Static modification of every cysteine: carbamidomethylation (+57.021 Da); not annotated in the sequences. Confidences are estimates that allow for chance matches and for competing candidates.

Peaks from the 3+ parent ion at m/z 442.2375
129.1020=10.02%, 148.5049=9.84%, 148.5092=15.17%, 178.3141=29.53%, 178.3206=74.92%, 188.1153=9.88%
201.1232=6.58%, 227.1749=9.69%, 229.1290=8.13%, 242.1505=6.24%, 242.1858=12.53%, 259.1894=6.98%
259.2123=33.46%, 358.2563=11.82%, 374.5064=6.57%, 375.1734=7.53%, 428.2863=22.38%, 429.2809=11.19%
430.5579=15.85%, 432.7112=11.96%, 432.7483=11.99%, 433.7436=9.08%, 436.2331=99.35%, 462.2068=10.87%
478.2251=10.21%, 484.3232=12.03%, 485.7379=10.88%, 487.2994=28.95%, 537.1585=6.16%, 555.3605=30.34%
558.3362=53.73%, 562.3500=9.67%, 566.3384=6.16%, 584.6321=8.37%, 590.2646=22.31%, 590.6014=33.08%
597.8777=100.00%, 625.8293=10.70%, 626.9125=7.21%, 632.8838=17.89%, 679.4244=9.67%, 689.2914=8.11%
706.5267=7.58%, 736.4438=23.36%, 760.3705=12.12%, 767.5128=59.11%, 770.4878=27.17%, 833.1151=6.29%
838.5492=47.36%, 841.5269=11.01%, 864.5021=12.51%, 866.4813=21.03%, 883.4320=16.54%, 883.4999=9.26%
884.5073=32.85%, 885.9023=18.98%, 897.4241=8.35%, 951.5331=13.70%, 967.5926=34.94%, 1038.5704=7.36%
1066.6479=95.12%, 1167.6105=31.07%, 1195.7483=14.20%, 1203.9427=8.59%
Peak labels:
478.2251,y4
485.7379,y9²⁺
375.1734,z3 +SER
462.2068,z4 +S
590.2646,z5 +Q
760.3705,z7 +IG
897.4241,z8 +H
242.1505,b2 +QL
429.2809,c4
566.3384,c5 +H
679.4244,c6 +I
736.4438,c7 +G
864.5021,c8 +Q
951.5331,c9 +S
1038.5704,c10 +S
1167.6105,c11 +E
436.2331,precursor-H2O³⁺
Match: QLLGHIGQSSER
Conf.: 0.98
Calculated mass: 1323.6895 Da
Error: +0.9 ppm
Intensity explained: 22%
Observed mass: 1323.691 Da

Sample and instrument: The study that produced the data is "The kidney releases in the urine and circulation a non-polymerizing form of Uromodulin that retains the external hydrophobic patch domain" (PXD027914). Sample conditions: organism: Homo sapiens; method: Orbitrap Fusion Lumos, trypsin digest, EThcD. Proteins were digested with trypsin. The technique used to fragment the peptides was EThcD.